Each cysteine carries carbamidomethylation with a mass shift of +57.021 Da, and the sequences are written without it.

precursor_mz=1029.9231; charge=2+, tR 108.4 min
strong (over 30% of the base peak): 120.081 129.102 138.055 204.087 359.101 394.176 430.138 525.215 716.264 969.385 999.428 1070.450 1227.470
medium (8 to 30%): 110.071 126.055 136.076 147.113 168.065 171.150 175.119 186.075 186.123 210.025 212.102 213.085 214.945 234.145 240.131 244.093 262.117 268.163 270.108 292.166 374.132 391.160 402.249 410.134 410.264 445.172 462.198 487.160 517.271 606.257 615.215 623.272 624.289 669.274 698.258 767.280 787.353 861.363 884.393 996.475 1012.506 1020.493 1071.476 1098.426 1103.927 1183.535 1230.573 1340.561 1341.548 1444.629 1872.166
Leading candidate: CTN[Ammonia-loss]AGQTCIAPDYVMCSK, 70%
Peak annotations:
y8 999.43
b4 430.14
y9 1070.45
b3 359.10
y1-18 129.10
y3 394.18
y4 525.22
b7 716.26
b5 487.16
y12 1444.63
Imm-Y 136.08
y10 1183.54
y2 234.15
y6 787.35
y1 147.11
b6 615.22
b7-18 698.26
y5 624.29
int. PDYVM 606.26
int. TN[Ammonia-loss]A 270.11

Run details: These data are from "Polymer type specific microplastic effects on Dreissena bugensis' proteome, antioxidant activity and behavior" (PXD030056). organism=Dreissena rostriformis bugensis. Recorded for this sample: material: digestive gland. Enzyme: trypsin. Spectrometer: Q Exactive HF-X.